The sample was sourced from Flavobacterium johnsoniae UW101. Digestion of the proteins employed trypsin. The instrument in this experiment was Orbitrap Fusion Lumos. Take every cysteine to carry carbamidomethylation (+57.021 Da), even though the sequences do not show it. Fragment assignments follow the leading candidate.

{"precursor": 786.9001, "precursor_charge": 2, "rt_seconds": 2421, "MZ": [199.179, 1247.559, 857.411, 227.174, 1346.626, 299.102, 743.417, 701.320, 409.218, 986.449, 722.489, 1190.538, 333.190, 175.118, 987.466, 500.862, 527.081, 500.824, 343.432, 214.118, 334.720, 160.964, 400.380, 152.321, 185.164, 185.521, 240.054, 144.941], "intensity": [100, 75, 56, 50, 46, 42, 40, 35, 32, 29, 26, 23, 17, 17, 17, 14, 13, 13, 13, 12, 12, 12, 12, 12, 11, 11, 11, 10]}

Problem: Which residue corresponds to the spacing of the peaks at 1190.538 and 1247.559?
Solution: gap=57.021; residue=glycine (G); residue mass=57.021

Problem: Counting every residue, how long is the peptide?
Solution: A total of 14 residues.

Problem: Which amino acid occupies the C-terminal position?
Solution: The residue is arginine (R).

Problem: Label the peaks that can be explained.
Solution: 175.118 = y1, 409.218 = y3, 701.320 = y5, 857.411 = y7, 986.449 = y8, 1190.538 = y10, 1247.559 = y11, 1346.626 = y12, 227.174 = b2, 199.179 = a2, 214.118 = internal VGG

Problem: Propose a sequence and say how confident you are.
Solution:
* LIVGGFEGVYEFSR (confidence 99%)

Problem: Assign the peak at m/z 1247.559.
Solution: m/z 1247.559 corresponds to y11, i.e. the last 11 residues (GGFEGVYEFSR), charge 1+.

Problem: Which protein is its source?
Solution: Lysine--tRNA ligase (lysS, A5FIL3), residues 241 to 254.

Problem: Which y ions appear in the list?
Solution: y1, y3, y5, y7, y8, y10, y11 and y12.